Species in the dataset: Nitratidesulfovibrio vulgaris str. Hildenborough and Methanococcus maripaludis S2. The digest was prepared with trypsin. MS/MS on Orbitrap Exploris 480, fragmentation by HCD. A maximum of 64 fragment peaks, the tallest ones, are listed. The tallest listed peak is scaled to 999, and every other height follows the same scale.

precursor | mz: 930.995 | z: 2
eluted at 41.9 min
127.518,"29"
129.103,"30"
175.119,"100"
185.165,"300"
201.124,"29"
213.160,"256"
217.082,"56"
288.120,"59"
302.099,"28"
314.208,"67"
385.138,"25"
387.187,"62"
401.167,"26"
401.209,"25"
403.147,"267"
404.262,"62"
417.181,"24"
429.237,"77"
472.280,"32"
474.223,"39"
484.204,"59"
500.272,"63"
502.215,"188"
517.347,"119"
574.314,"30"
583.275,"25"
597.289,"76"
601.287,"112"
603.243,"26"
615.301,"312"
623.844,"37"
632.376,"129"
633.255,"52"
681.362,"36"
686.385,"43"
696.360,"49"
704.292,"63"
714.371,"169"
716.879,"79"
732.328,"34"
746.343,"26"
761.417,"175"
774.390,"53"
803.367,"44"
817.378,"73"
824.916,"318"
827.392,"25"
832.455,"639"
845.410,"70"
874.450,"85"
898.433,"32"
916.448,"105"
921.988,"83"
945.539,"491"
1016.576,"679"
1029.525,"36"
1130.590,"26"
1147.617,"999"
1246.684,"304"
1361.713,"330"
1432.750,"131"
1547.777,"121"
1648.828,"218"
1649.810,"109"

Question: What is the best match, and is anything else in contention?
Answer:
- IVTDADVMAIAEDITKR - 99%

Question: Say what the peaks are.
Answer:
175.119: y1
185.165: a2
201.124: int VT
213.160: b2
217.082: int TD
288.120: int TDA
302.099: int DAD
314.208: b3
387.187: int VTDA
401.167: int DADV
403.147: int TDAD
404.262: y3
417.181: int ADVM
429.237: b4
472.280: a5
500.272: b5
517.347: y4
574.314: y10^2
597.289: b6-H2O
615.301: b6
623.844: y11^2
632.376: y5
681.362: y12^2
696.360: b7-H2O
714.371: b7
716.879: y13^2
761.417: y6
774.390: y14^2
824.916: y15^2
827.392: b8-H2O
832.455: y7
845.410: b8
874.450: y16^2
898.433: b9-H2O
916.448: b9
921.988: parent-H2O^2
945.539: y8
1016.576: y9
1029.525: b10
1130.590: y10-NH3
1147.617: y10
1246.684: y11
1361.713: y12
1432.750: y13
1547.777: y14
1648.828: y15

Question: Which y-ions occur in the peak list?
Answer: y1, y3, y4, y5, y6, y7, y8, y9, y10, y11, y12, y13, y14, y15 and y16.

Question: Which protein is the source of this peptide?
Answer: 2-isopropylmalate synthase (leuA, Q6LYC8, Methanococcus maripaludis), residues 380 to 396.

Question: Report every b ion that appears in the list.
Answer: b2, b3, b4, b5, b6, b7, b8, b9 and b10.